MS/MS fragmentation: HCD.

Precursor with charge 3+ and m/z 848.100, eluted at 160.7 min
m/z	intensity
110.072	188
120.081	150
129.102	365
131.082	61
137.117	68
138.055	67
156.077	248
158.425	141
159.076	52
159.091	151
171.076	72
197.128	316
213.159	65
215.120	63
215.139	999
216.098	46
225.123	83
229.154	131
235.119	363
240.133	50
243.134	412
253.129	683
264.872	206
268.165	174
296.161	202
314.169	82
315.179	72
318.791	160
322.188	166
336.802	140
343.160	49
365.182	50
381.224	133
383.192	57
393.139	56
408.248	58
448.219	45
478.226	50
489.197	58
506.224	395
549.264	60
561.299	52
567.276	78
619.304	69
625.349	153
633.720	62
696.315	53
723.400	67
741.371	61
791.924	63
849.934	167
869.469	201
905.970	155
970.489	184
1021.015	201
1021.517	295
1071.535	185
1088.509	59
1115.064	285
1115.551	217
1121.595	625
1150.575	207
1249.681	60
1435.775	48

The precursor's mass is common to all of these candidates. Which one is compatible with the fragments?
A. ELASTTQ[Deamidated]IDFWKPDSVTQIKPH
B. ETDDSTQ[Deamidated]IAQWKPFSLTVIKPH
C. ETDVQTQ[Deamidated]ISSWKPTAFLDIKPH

ELASTTQ[Deamidated]IDFWKPDSVTQIKPH, labeled A.

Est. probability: 99%
Fragment ions: 156.08 [y1 +H], 253.13 [y2 +P], 381.22 [y3 +K], 1121.60 [y10], 561.30 [y10(2+)], 1249.68 [y11 +K], 625.35 [y11(2+)], 1435.78 [y12 +W], 791.92 [y13(2+) +F], 905.97 [y15(2+) +ID], 970.49 [y16(2+) +Q[Deamidated]], 1021.02 [y17(2+) +T], 1071.54 [y18(2+) +T], 1115.06 [y19(2+) +S], 1150.58 [y20(2+) +A], 243.13 [b2 +EL], 314.17 [b3 +A], 235.12 [y2-H2O], 225.12 [b2-H2O], 296.16 [b3-H2O], 383.19 [b4-H2O], 215.14 [a2], 131.08 [int AS-CO], 159.08 [int AS], 315.18 [int WK], 110.07 [imm. H], 120.08 [imm. F], 159.09 [imm. W], 1021.52 [y17(2+) M+1]